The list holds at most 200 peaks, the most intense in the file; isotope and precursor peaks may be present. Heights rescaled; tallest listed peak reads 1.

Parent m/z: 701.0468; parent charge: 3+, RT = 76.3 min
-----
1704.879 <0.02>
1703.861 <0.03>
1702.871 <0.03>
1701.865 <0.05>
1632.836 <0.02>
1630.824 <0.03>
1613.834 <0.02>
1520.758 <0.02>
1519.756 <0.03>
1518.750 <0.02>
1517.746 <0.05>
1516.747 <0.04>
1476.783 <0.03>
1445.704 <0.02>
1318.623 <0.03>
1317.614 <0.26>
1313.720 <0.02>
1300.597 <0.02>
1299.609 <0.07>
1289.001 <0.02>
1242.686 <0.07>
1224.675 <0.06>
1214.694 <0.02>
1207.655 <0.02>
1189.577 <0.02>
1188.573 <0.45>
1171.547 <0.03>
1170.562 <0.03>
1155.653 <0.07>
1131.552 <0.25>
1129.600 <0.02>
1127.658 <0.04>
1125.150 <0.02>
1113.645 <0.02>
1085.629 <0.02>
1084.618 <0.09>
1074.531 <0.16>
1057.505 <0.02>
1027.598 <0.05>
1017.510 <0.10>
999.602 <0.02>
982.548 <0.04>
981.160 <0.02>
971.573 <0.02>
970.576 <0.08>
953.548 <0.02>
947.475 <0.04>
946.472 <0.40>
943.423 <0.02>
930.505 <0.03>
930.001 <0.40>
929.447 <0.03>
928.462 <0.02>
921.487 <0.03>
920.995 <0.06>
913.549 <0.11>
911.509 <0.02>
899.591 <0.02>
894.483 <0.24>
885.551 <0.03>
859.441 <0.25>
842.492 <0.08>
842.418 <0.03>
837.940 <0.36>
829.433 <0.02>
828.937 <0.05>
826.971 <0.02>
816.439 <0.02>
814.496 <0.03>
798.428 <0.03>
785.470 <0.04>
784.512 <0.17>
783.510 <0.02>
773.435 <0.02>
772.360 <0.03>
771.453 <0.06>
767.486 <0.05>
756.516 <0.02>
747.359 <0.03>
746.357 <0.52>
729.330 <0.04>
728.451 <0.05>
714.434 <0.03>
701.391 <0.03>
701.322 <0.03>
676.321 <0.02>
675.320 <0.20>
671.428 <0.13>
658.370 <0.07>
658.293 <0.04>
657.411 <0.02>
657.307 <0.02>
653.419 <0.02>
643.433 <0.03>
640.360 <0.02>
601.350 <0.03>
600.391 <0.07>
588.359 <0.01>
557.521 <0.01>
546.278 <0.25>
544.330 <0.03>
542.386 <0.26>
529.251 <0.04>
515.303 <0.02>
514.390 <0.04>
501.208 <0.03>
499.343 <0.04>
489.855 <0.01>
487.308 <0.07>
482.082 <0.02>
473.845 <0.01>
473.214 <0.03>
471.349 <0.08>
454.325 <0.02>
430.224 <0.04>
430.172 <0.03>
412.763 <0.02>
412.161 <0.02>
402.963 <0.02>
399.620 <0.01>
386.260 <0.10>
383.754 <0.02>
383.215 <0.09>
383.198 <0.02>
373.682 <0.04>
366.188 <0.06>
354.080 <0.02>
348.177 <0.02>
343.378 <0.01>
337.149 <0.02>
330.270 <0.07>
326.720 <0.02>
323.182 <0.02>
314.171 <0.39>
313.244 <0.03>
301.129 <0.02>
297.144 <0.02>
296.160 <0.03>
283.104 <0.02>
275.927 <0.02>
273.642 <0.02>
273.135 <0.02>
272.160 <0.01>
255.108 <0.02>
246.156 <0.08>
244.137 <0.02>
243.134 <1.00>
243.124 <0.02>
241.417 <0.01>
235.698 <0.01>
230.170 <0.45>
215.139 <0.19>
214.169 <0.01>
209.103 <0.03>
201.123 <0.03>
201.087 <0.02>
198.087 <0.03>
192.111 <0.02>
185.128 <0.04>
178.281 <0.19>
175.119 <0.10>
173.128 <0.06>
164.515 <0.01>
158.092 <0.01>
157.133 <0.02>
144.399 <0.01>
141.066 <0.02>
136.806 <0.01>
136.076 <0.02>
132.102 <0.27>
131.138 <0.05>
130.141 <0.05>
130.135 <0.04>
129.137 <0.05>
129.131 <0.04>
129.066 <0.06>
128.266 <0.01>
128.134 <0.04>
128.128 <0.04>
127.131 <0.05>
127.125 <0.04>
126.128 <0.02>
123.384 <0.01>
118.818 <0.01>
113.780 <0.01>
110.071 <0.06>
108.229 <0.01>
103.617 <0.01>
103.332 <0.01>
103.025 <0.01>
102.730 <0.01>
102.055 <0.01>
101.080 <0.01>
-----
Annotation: 175.119 (y1), 246.156 (y2), 383.215 (y3), 192.111 (y3++), 546.278 (y4), 273.642 (y4++), 675.320 (y5), 746.357 (y6), 373.682 (y6++), 859.441 (y7), 430.224 (y7++), 946.472 (y8), 1017.510 (y9), 1074.531 (y10), 1131.552 (y11), 1188.573 (y12), 1317.614 (y13), 837.940 (y14++), 894.483 (y15++), 930.001 (y16++), 243.134 (b2), 314.171 (b3), 784.512 (b5), 913.549 (b6), 970.576 (b7), 1027.598 (b8), 1084.618 (b9), 1155.653 (b10), 1242.686 (b11), 158.092 (y1-NH3), 366.188 (y3-NH3), 529.251 (y4-NH3), 657.307 (y5-H2O), 658.293 (y5-NH3), 729.330 (y6-NH3), 842.418 (y7-NH3), 928.462 (y8-H2O), 929.447 (y8-NH3), 1057.505 (y10-NH3), 1170.562 (y12-H2O), 1171.547 (y12-NH3), 1299.609 (y13-H2O), 828.937 (y14-H2O++), 920.995 (y16-H2O++), 296.160 (b3-H2O), 767.486 (b5-NH3), 383.754 (b5-H2O++), 953.548 (b7-NH3), 1224.675 (b11-H2O), 215.139 (a2), 756.516 (a5), 999.602 (a8), 1127.658 (a10), 1214.694 (a11), 129.066 (int. GA), 157.133 (int. AL-CO), 173.128 (int. SL-CO), 185.128 (int. AL), 201.087 (int. EA), 201.123 (int. SL), 209.103 (int. HA), 272.160 (int. ASL), 273.135 (int. YH-CO), 301.129 (int. YH), 412.161 (int. EYH-H2O), 430.172 (int. EYH), 471.349 (int. LK(tmt)), 487.308 (int. K(tmt)E), 501.208 (int. AEYH), 542.386 (int. ALK(tmt)), 544.330 (int. K(tmt)EG), 600.391 (int. LK(tmt)E), 601.350 (int. K(tmt)EGG), 657.411 (int. LK(tmt)EG), 671.428 (int. EALK(tmt)), 102.055 (Imm-E), 110.071 (Imm-H), 136.076 (Imm-Y), 230.170 (cleaved tag), 126.128 (reporter ion), 127.125 (reporter ion), 127.131 (reporter ion), 128.128 (reporter ion), 128.134 (reporter ion), 129.131 (reporter ion), 129.137 (reporter ion), 130.135 (reporter ion), 130.141 (reporter ion), 131.138 (reporter ion), 244.137 (b2 isotope), 676.321 (y5 isotope), 747.359 (y6 isotope), 829.433 (y14-H2O++ isotope), 930.505 (y16++ isotope), 947.475 (y8 isotope), 971.573 (b7 isotope), 1085.629 (b9 isotope), 1189.577 (y12 isotope), 1318.623 (y13 isotope)
First choice: LEALK(tmt)EGGGASLAEYHAR 99%
Modified residues: a TMT 6/10/11-plex tag on K5
Precursor mass error: +0.9 ppm
Bond coverage: 16 of 17
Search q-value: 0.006
Protein match: Apolipoprotein A-I (APOA1, P02648)

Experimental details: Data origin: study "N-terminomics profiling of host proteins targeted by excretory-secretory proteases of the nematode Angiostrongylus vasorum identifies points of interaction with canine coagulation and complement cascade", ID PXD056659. The study covers Canis lupus familiaris and Angiostrongylus vasorum. Protease used: trypsin. Peptides were fragmented with HCD and the spectra were recorded on Orbitrap Fusion Lumos.